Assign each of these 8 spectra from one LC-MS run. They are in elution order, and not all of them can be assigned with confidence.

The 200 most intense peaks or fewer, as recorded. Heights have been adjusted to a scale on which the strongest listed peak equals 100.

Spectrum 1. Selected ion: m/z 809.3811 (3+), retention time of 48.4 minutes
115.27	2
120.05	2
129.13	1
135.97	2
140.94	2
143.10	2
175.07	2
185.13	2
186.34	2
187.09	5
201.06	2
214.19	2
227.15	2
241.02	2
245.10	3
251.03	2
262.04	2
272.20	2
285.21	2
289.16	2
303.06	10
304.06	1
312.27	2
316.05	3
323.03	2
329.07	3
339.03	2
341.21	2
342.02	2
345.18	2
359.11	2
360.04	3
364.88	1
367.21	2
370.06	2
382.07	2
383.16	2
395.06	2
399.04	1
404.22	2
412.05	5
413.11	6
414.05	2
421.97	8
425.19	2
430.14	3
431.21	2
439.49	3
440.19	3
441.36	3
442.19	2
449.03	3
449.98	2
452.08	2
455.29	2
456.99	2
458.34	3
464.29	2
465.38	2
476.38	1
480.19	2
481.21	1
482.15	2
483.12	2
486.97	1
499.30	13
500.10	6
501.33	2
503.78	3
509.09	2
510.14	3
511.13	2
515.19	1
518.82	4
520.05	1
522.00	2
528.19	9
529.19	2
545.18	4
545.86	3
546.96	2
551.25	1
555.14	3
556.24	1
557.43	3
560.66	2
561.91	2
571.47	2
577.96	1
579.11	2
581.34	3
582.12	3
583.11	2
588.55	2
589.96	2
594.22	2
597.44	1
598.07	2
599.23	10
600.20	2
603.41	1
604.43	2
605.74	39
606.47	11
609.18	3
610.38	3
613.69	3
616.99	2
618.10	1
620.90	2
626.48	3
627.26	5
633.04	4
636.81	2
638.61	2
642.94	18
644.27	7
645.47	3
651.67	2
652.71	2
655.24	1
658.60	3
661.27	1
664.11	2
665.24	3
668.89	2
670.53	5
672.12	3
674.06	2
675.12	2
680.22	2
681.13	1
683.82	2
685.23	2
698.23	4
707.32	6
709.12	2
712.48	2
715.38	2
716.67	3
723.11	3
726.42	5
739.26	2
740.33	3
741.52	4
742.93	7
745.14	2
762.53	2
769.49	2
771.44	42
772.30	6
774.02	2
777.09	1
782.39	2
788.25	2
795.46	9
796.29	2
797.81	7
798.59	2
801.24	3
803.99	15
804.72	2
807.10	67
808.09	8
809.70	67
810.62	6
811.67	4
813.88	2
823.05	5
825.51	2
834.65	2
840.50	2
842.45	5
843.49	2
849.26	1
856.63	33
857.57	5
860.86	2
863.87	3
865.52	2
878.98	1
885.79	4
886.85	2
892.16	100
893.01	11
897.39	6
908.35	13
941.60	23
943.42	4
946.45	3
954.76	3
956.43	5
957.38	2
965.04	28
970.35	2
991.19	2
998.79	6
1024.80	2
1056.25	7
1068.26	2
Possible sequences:
1. ADENN(+0.98)VAVAGAEGAAQDATQGRGPR	medium, 75%
2. ADEN(+0.98)NVAVAGAEGAAQDATQGRGPR	very low, 20%
The fragments leave the site open.
Peak annotations (best match):
175.07	y1
187.09	b2
316.05	b3
421.97	y8²⁺
430.14	b4
528.19	b5-NH3
529.19	b5-NH3 isotope
545.18	b5
642.94	y13²⁺
644.27	b6
645.47	b6 isotope
715.38	b7
771.44	y7
772.30	y7 isotope
807.10	y17²⁺
842.45	y8
843.49	y8 isotope
856.63	y18²⁺
892.16	y19²⁺
941.60	y20²⁺

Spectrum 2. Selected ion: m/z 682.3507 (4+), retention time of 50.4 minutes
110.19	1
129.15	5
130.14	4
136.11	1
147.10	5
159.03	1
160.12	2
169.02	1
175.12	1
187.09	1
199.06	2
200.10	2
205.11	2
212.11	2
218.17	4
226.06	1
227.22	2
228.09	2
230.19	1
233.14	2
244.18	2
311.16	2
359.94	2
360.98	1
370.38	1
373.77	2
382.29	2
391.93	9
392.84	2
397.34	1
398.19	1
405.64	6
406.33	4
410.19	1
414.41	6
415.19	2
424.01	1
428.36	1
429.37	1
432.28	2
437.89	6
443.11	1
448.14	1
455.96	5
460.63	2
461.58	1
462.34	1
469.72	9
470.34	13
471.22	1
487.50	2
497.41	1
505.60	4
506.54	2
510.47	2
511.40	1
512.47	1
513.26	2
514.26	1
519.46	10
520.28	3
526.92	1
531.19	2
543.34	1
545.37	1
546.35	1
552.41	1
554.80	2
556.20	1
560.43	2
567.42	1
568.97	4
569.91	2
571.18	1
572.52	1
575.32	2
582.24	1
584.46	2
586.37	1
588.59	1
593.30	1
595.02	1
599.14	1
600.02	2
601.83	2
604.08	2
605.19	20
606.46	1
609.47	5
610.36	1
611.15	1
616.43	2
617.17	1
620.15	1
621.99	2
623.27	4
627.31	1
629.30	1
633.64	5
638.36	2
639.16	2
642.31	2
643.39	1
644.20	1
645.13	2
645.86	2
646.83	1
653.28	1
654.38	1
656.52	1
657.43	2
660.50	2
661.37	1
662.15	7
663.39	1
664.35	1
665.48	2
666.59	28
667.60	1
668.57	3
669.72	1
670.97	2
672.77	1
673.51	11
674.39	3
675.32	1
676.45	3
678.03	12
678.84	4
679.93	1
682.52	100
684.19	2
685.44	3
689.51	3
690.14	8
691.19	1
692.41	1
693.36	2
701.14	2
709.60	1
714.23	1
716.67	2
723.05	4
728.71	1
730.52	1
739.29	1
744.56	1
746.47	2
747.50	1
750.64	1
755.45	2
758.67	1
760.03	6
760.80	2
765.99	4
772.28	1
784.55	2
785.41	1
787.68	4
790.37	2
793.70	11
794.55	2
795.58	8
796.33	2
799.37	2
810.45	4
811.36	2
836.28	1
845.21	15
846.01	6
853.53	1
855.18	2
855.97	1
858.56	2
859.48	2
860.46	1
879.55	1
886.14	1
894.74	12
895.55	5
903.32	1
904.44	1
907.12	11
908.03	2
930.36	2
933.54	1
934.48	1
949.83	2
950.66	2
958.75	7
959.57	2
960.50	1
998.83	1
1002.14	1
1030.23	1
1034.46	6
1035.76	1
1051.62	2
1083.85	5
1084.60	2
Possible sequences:
1. RLM(+15.99)QAGHQVVAWDRSDEAVQTLAK as its M+1 isotope	medium, 65%
2. RLM(+15.99)QAGHQ(+0.98)VVAWDRSDEAVQTLAK	very low, 10%
3. RLM(+15.99)Q(+0.98)AGHQVVAWDRSDEAVQTLAK	very low, 5%
Peak annotations (best match):
147.10	y1
218.17	y2
405.64	b7²⁺
432.28	y4
469.72	b8²⁺
519.46	b9²⁺
545.37	b4
560.43	y5
568.97	b10²⁺
609.47	y11²⁺
623.27	b16³⁺
673.51	b6
674.39	b6 isotope
730.52	y7
760.03	y13²⁺
795.58	y14²⁺
810.45	b7
811.36	b7 isotope
845.21	y15²⁺
894.74	y16²⁺
958.75	y17²⁺
1034.46	b18²⁺
1083.85	b19²⁺

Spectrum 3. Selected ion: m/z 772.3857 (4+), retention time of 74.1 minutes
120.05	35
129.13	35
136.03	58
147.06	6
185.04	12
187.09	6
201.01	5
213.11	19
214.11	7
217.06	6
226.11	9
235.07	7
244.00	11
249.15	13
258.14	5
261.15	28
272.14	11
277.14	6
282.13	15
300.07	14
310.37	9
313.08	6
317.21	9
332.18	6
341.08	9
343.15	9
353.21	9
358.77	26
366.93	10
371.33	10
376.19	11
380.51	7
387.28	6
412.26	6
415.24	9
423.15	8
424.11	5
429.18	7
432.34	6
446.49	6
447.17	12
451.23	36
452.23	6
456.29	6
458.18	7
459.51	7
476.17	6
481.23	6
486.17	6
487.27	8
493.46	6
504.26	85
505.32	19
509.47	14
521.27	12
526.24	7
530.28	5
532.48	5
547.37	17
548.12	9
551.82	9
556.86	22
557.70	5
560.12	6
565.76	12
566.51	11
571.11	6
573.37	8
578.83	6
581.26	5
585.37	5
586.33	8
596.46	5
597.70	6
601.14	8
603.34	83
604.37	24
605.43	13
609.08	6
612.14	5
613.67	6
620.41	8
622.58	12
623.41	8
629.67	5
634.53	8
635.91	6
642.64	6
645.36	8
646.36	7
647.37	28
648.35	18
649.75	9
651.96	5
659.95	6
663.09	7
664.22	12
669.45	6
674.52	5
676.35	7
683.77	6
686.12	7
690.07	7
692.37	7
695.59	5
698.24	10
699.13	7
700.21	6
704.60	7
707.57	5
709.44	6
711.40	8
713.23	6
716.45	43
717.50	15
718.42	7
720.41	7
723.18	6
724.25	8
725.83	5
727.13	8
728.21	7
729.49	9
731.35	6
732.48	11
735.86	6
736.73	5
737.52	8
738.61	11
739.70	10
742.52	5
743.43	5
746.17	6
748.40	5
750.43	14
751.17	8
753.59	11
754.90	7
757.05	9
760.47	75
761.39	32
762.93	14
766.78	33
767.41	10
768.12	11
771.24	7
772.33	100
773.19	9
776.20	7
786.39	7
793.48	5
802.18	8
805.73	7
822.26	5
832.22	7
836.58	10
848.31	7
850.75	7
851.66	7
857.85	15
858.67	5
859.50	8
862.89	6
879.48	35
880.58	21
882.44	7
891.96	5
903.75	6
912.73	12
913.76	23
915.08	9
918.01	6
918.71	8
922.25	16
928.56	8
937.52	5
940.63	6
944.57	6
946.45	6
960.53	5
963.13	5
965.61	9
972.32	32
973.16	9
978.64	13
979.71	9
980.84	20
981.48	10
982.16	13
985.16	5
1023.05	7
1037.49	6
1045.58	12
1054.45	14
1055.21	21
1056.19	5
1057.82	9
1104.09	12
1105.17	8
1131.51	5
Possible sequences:
1. GGAGHAPVLPDSAIQSDDKGSFVYIVGADNK as its M+1 isotope	high, 98%
Modified residues: none | Formula: C135H209N37O46 | Matched intensity: 34% | Backbone bonds with an ion: 15 of 30
Peak annotations:
120.05	immonium F
129.13	y1-H2O
136.03	immonium Y
147.06	y1
226.11	b6²⁺ or b4-NH3
261.15	y2
358.77	y7²⁺
376.19	y3
447.17	y4
451.23	b6
452.23	b6 isotope
504.26	y5
505.32	y5 isotope
565.76	b13²⁺
586.33	y6-NH3
603.34	y6
604.37	y6 isotope
647.37	b8
716.45	y7
717.50	y7 isotope
760.47	b9
761.39	b9 isotope
879.48	y8
880.58	y8 isotope
922.25	y17²⁺
937.52	b20²⁺
960.53	y9-H2O
978.64	y9 or y18²⁺
1057.82	y20²⁺
1104.09	b23²⁺

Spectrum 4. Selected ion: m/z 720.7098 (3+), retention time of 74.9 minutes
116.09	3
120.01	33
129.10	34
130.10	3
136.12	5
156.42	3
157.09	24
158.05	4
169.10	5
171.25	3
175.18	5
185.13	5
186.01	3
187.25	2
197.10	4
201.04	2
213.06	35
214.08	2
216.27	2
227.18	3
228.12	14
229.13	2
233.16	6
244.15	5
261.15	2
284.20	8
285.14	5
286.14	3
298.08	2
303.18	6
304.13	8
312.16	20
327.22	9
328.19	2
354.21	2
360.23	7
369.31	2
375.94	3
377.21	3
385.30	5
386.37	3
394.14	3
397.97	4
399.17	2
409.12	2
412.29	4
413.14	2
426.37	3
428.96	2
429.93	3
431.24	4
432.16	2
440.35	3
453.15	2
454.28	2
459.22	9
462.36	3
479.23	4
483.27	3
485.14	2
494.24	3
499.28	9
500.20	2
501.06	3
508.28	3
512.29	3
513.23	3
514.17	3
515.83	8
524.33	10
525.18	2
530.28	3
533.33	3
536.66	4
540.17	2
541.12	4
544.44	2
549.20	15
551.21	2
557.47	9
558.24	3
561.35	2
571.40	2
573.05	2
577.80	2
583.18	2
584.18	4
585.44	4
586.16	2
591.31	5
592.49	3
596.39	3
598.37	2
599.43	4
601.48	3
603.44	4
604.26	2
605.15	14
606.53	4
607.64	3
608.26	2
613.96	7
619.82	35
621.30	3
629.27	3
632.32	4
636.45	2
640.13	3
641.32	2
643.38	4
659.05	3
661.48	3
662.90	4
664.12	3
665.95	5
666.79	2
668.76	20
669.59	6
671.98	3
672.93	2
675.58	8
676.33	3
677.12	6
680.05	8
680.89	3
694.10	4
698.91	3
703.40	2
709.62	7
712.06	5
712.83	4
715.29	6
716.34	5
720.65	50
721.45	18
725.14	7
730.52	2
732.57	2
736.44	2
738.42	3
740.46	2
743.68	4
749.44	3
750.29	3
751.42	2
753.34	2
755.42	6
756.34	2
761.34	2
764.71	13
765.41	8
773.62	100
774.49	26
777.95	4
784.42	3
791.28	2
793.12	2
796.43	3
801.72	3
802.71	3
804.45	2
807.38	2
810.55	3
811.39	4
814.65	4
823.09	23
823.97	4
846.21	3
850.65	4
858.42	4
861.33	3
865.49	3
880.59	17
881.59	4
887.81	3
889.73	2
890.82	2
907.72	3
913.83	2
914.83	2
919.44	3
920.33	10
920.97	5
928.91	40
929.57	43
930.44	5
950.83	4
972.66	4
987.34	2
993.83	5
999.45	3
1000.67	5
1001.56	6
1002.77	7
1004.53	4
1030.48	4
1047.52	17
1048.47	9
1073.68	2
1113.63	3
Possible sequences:
1. (+43.01)-IFPDVPVSSKPAEVRM(+15.99)GSGK	fairly high, 85%
Modified residues: carbamylation on the N-terminus and oxidation on M16 | Formula: C94H154N26O30S | Matched intensity: 34% | Backbone bonds with an ion: 8 of 19
Peak annotations:
120.01	immonium F
129.10	a1 or y1-H2O
157.09	b1
304.13	b2
524.33	y10²⁺
549.20	y16³⁺
557.47	b10²⁺
605.15	b16³⁺
619.82	y18³⁺
668.76	y19³⁺
764.71	y15-H2O²⁺ or y15-NH3²⁺
773.62	y15²⁺
811.39	b7
823.09	y16²⁺
880.59	y17²⁺
928.91	y18²⁺
1047.52	y10
1048.47	y10 isotope
1113.63	b10

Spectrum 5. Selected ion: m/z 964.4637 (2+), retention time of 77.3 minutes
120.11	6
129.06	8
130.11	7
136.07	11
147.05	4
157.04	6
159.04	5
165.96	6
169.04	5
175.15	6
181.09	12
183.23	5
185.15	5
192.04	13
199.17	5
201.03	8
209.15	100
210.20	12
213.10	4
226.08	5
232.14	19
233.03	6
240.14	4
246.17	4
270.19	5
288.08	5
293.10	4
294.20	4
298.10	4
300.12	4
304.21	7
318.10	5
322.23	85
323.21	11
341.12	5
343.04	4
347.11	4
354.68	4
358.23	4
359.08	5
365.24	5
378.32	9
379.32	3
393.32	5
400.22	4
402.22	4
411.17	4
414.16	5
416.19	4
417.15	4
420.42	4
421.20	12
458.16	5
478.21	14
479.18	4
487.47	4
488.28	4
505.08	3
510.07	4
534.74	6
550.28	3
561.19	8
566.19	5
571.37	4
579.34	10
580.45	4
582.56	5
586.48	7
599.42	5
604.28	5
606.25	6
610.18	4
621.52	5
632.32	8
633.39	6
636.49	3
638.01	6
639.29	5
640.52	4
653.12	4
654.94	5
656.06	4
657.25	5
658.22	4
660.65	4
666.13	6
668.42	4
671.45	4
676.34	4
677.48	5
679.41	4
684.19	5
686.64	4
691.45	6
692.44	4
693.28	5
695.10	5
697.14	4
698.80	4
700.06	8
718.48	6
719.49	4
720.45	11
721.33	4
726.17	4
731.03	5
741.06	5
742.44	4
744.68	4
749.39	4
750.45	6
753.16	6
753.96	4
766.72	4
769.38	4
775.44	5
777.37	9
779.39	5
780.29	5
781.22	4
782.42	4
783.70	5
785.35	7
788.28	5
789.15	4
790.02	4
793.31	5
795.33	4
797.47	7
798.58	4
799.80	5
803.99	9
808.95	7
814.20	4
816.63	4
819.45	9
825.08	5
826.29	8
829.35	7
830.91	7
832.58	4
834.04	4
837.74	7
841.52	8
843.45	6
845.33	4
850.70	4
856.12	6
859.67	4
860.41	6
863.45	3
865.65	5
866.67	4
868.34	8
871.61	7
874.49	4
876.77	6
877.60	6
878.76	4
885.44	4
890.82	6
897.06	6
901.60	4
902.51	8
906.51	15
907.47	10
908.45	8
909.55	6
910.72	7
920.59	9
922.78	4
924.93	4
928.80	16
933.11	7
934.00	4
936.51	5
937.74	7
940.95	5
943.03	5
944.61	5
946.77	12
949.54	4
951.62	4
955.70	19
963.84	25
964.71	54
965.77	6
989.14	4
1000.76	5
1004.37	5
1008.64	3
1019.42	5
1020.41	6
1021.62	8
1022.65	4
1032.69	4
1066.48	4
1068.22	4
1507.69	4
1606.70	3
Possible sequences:
1. AHIVGTAEEIWNQMDGR as its M+1 isotope	high, 99%
Modified residues: none | Formula: C82H127N25O27S | Matched intensity: 27% | Backbone bonds with an ion: 12 of 16
Peak annotations:
159.04	immonium W
175.15	y1
181.09	a2
209.15	b2
232.14	y2
304.21	b3-H2O
322.23	b3
347.11	y3
393.32	a4
421.20	b4
478.21	y4 or b5
561.19	b6-H2O
579.34	b6
580.45	b6 isotope
606.25	y5
632.32	b7-H2O
720.45	y6
721.33	y6 isotope
779.39	b8
906.51	y7
907.47	y7 isotope
928.80	y16²⁺
1021.62	b10
1022.65	b10 isotope

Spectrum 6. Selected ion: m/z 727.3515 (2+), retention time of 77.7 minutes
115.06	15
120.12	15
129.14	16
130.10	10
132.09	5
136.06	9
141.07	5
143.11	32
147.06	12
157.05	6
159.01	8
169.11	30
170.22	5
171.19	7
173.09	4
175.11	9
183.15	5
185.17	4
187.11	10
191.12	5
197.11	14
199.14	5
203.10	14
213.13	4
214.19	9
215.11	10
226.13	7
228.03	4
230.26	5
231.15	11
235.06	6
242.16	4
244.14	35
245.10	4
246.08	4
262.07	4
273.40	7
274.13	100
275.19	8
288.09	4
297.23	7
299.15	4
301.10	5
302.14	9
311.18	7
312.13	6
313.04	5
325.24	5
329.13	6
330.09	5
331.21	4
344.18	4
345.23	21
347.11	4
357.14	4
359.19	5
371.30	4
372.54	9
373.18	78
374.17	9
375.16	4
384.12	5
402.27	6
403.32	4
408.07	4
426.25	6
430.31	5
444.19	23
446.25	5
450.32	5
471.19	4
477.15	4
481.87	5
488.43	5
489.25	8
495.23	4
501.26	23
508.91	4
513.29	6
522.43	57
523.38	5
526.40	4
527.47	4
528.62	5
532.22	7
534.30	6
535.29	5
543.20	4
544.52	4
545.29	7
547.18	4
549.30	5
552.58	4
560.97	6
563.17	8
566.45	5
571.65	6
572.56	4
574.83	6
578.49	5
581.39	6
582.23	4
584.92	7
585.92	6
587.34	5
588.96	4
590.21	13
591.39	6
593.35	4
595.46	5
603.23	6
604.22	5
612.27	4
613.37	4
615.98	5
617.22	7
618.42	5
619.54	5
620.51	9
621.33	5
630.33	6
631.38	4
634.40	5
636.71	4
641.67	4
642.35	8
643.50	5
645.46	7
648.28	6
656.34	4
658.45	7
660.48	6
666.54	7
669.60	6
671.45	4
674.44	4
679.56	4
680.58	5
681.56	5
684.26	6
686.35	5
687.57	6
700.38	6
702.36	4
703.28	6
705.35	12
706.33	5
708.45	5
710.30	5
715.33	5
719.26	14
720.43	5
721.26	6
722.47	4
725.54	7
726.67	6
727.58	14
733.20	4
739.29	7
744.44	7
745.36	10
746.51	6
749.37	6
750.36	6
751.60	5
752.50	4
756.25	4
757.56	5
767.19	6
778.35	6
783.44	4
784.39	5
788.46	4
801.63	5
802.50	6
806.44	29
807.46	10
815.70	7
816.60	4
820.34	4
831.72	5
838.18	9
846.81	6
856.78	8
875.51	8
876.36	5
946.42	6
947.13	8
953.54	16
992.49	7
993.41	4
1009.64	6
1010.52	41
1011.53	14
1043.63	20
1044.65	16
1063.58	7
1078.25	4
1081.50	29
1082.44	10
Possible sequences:
1. (+43.01)-VMVAGFTDTSGTPK	fairly high, 90%
Modified residues: carbamylation on the N-terminus | Formula: C62H100N16O22S | Matched intensity: 36% | Backbone bonds with an ion: 12 of 13
Peak annotations:
115.06	a1
120.12	immonium F
129.14	y1-H2O
143.11	b1
147.06	y1
244.14	y2
274.13	b2
345.23	y3 or a3
373.18	b3
374.17	b3 isotope
402.27	y4
426.25	b4-H2O
444.19	b4
489.25	y5
501.26	b5
590.21	y6
591.39	y6 isotope
630.33	b6-H2O
705.35	y7
706.33	y7 isotope
749.37	b7
806.44	y8
807.46	y8 isotope
953.54	y9
992.49	y10-H2O
1010.52	y10
1011.53	y10 isotope
1081.50	y11
1082.44	y11 isotope

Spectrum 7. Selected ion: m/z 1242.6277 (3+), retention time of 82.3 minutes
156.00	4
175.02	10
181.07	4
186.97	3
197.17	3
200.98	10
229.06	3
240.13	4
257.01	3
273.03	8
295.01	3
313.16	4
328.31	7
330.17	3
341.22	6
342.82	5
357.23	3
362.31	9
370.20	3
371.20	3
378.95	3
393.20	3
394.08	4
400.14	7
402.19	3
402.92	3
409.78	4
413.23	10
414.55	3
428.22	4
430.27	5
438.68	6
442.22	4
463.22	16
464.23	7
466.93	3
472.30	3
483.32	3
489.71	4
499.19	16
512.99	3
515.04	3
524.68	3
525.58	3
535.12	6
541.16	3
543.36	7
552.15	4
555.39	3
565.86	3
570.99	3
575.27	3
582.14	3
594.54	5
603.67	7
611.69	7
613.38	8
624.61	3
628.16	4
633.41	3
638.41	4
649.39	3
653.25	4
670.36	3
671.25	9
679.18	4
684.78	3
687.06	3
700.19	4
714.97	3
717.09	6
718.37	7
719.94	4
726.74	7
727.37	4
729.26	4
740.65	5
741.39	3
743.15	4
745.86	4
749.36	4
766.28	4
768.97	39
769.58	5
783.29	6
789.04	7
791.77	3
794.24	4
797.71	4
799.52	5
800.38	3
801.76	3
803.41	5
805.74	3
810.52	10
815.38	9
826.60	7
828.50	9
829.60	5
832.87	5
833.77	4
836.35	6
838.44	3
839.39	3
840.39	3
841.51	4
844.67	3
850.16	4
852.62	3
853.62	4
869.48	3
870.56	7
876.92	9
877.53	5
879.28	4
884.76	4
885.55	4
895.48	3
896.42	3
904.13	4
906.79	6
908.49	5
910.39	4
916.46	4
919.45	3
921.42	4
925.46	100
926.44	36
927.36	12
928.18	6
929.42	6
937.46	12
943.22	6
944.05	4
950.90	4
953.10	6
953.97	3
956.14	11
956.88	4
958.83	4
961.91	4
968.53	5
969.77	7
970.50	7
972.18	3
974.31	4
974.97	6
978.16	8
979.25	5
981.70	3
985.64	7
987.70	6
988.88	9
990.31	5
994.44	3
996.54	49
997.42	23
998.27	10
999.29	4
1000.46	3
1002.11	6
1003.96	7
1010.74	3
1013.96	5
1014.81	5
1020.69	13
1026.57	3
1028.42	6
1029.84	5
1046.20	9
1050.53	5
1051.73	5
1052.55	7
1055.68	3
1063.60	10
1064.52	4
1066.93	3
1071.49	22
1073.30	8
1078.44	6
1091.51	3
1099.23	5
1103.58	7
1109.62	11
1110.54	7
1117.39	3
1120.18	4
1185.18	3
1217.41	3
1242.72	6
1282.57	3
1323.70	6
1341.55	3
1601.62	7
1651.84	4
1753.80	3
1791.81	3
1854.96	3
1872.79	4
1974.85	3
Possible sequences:
1. DLNGDGDLLDRTTTIGNTTTN(+0.98)GGVTLLAPSQTVTHR	fairly high, 95%
Modified residues: deamidation on N21 | Formula: C154H257N47O60 | Matched intensity: 34% | Backbone bonds with an ion: 17 of 35
Peak annotations:
175.02	y1
229.06	b2
400.14	b4
413.23	y3
463.22	y8²⁺
499.19	y9²⁺
613.38	y5
741.39	y6
768.97	y15²⁺
810.52	y7-H2O
828.50	y7
829.60	y7 isotope
876.92	y17²⁺
925.46	y8
926.44	y8 isotope
996.54	y9
997.42	y9 isotope
1028.42	b10
1063.60	y21²⁺
1071.49	y31³⁺
1109.62	y10
1110.54	y10 isotope
1323.70	y12
1651.84	y16
1753.80	b17-H2O

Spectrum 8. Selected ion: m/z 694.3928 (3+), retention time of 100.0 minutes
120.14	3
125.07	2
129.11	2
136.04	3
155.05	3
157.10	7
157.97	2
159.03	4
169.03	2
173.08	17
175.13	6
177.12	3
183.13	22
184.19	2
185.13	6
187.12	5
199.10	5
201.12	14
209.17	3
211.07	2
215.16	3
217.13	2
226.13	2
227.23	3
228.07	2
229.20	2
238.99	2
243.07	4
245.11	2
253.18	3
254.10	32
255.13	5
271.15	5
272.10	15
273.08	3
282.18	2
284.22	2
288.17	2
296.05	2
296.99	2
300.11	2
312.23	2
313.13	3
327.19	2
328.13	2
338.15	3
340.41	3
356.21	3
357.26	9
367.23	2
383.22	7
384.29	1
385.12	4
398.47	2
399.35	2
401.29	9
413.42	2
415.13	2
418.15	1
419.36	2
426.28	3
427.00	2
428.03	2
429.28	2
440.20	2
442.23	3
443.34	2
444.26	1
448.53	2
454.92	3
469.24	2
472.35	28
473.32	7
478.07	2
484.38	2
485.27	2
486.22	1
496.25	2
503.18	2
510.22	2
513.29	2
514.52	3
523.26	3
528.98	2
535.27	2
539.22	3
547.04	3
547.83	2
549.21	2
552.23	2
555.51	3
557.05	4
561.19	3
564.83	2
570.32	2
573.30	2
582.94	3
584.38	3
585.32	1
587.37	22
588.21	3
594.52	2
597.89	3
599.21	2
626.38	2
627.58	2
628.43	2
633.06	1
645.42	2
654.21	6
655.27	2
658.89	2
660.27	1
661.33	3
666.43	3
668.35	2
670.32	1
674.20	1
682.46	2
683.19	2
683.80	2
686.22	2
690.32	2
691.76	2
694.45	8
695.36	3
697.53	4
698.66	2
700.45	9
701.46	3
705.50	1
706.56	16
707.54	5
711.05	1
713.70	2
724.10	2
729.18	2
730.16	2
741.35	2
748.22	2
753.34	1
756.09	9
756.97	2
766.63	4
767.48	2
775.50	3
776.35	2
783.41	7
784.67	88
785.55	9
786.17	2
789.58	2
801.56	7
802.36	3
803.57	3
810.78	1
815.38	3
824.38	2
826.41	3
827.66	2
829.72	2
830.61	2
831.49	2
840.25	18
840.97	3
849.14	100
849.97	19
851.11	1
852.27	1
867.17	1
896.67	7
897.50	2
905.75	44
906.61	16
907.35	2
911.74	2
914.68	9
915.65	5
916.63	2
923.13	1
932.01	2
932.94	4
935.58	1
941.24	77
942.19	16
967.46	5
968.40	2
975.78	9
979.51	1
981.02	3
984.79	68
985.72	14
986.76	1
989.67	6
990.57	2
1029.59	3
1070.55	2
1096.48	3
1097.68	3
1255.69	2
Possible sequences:
1. LSALEGVRPEDLTIDALVR(+14.02)	low, 55%
2. LSALEGVRPEDLTID(+14.02)ALVR	very low, 10%
The fragments leave the site open.
Peak annotations (best match):
173.08	a2
183.13	b2-H2O
201.12	b2
254.10	b3-H2O
272.10	b3
357.26	a4
401.29	y3
472.35	y4
473.32	y4 isotope
496.25	b5-H2O
587.37	y5
588.21	y5 isotope
700.45	y6
701.46	y6 isotope
706.56	y12²⁺
756.09	y13²⁺
784.67	y14²⁺
801.56	y7
826.41	b8
849.14	y15²⁺
905.75	y16²⁺
914.68	y8
915.65	y8 isotope
941.24	y17²⁺
975.78	y18-H2O²⁺
984.79	y18²⁺
1029.59	y9

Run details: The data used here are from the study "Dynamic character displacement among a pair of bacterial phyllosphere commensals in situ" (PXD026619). Organisms in this study: Rhizobium sp. Leaf68 and Sphingomonas sp. Leaf257. Enzyme used for proteolysis: trypsin. How were the spectra acquired? On Orbitrap Fusion, using HCD. Fragment tolerance: 0.5 m/z.